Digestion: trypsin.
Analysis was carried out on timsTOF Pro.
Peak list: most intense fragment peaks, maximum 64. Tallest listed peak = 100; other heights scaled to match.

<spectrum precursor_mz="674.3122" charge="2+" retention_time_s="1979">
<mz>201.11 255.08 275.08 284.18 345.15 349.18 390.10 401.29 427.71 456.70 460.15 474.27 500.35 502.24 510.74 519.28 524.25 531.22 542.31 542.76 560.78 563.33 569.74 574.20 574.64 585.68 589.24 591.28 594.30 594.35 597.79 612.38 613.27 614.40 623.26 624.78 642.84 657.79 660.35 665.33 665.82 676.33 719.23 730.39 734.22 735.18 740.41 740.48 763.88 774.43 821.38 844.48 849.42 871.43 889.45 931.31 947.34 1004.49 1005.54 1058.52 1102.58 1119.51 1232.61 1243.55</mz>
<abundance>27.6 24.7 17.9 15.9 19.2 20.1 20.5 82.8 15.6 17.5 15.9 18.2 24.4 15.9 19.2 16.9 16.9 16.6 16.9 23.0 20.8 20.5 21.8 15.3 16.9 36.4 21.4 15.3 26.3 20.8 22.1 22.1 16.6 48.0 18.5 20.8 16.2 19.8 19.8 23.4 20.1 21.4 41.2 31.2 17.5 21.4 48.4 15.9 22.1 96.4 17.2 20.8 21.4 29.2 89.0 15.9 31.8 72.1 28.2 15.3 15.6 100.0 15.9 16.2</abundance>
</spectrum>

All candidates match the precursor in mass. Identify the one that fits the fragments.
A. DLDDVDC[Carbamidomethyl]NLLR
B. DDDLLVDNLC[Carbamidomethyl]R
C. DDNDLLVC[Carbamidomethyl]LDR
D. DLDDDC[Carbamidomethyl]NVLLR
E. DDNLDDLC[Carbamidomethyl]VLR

Option D: DLDDDC[Carbamidomethyl]NVLLR. Matched b and y ions stand at 6 for A, 2 for B, 1 for C, 11 for D and 1 for E.

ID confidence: 0.99
Annotated peaks:
401.29 → y_3 +LLR
500.35 → y_4 +V
614.40 → y_5 +N
774.43 → y_6 +C[Carbamidomethyl]
889.45 → y_7 +D
1004.49 → y_8 +D
1119.51 → y_9 +D
1232.61 → y_10 +L
574.20 → b_5
734.22 → b_6 +C[Carbamidomethyl]
947.34 → b_8 +NV
871.43 → y_7-18